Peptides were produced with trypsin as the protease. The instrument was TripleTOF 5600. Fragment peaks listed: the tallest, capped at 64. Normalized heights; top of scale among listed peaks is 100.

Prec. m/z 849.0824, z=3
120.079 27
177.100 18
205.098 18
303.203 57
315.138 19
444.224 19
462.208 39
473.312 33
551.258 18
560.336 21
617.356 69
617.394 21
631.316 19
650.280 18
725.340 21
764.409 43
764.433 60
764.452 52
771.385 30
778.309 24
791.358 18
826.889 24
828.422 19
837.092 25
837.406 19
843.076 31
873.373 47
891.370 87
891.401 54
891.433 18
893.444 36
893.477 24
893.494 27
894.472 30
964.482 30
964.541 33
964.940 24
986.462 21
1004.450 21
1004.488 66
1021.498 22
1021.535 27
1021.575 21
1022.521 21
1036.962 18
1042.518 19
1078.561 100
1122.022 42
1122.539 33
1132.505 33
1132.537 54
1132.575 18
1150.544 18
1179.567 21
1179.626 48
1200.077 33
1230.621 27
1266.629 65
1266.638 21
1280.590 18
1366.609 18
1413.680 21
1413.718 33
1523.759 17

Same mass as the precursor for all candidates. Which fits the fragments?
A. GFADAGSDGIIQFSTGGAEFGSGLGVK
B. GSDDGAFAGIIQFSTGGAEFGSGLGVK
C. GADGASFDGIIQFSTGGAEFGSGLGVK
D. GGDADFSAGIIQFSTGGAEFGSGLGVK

Best fit: A
How many b and y ions does each candidate match? 18 for A, 16 for B, 16 for C and 16 for D.

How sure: 99%
Annotation: immonium F = 120.079, a(2) = 177.100, b(2) = 205.098, y(3) = 303.203, y(5) = 473.312, y(6) = 560.336, y(7) = 617.356, y(8) = 764.433, y(16)^2 = 771.385, b(9) = 778.309, precursor-H2O^3 = 843.076, b(10)-H2O = 873.373, b(10) = 891.370, y(9) = 893.477, b(11)-H2O = 986.462, b(11) = 1004.450, y(11)-NH3 = 1004.488, y(11) = 1021.535, y(22)^2 = 1042.518, y(12) = 1078.561, b(12) = 1132.537, y(14) = 1266.629, b(14) = 1366.609, y(15) = 1413.718, y(16)-H2O = 1523.759